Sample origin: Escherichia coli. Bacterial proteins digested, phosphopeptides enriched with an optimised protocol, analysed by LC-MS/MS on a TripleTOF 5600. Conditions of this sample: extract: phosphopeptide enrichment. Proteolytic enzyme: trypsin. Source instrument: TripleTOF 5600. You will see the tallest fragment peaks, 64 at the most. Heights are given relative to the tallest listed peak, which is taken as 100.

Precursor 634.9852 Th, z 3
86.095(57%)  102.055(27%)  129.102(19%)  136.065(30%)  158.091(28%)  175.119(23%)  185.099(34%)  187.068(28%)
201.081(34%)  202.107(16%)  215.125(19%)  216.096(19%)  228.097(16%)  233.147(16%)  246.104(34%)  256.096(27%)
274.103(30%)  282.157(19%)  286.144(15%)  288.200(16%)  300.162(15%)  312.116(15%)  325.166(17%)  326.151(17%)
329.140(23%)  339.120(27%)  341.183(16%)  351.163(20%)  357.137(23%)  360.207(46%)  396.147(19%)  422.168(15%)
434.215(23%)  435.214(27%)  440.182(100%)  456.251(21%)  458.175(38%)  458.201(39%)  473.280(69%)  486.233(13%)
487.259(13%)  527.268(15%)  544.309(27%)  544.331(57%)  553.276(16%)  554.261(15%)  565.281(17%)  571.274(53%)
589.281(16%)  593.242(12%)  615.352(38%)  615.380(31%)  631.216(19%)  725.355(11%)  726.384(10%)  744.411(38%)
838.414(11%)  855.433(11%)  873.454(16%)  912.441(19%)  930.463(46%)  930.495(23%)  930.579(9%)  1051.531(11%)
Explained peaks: 175.119 (y1 +R), 473.280 (y4 +IQG), 544.331 (y5 +A), 615.352 (y6 +A), 744.411 (y7 +E), 873.454 (y8 +E), 930.463 (y9 +G), 274.103 (b2 +[+57.0215]-DT), 589.281 (b5 +TTI), 158.091 (y1-NH3), 456.251 (y4-NH3), 726.384 (y7-H2O), 855.433 (y8-H2O), 912.441 (y9-H2O), 256.096 (b2-H2O), 357.137 (b3-H2O), 571.274 (b5-H2O), 246.104 (a2), 86.095 (immonium L/I), 102.055 (immonium E)
Candidate: [+57.0215]-DTTTIIDGVGEEAAIQGR, probability 70%; or another sequence or form, probability 30%
Precursor neutral mass: 1901.934 Da